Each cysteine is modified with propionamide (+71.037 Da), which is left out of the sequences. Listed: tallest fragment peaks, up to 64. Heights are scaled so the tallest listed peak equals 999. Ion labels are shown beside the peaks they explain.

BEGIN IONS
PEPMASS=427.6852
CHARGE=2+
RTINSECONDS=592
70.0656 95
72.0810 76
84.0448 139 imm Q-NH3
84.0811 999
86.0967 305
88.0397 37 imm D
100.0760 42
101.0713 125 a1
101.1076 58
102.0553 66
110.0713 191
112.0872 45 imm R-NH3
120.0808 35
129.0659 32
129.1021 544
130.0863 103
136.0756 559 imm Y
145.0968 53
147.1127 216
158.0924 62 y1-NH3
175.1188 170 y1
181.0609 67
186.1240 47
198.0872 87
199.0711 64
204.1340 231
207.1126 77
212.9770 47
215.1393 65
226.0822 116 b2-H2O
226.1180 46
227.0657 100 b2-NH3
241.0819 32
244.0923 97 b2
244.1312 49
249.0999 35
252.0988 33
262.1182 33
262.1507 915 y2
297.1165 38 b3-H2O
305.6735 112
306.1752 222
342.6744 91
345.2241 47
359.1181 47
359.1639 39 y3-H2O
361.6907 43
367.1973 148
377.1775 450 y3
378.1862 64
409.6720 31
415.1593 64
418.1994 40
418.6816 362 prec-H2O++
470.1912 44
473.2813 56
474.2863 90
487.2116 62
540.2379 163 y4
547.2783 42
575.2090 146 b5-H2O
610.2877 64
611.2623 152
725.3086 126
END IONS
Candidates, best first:
1. QDAYDSR, probability 0.98
Modifications: none
Elemental formula: C34H51N11O15
Share of listed intensity explained: 40%
Order not shown by the fragments: Q1-D2

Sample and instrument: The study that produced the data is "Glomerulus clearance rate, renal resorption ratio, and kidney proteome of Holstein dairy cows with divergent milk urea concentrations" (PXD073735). Sample: Bos taurus. Conditions of this sample: strain: German Holstein; material: kidney cortex and medulla; medium: total mixed ration, 15% crude protein. Proteins were subjected to digestion with trypsin. For these measurements the instrument was Q Exactive HF.